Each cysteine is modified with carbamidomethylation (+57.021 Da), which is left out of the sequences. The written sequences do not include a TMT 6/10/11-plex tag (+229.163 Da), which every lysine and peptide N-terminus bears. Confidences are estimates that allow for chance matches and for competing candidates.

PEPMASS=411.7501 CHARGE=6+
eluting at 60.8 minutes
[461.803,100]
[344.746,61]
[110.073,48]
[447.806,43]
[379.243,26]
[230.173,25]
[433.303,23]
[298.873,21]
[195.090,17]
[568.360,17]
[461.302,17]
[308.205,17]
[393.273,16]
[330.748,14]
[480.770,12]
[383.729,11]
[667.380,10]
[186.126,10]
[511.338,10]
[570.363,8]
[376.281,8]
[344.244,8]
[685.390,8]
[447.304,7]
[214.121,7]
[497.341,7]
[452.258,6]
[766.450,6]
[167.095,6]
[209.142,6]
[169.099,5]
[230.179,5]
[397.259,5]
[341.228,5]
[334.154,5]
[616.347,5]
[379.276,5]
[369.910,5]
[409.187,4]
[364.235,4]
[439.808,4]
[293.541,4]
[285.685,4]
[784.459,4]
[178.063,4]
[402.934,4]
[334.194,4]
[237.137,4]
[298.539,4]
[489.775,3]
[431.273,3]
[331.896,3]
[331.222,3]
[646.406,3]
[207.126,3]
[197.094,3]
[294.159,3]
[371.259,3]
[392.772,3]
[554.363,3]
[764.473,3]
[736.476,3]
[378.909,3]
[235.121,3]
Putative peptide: no reliable match
Measured neutral mass: 2464.457 Da

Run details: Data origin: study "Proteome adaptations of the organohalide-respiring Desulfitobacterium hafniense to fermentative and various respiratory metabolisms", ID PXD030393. The material is from Desulfitobacterium hafniense DCB-2. Sample conditions: strain: DCB-2; material: cells; extract: OFF-Gel peptide fraction; fraction: 11. Digest: trypsin. Run on Orbitrap Fusion Lumos, fragmented with HCD.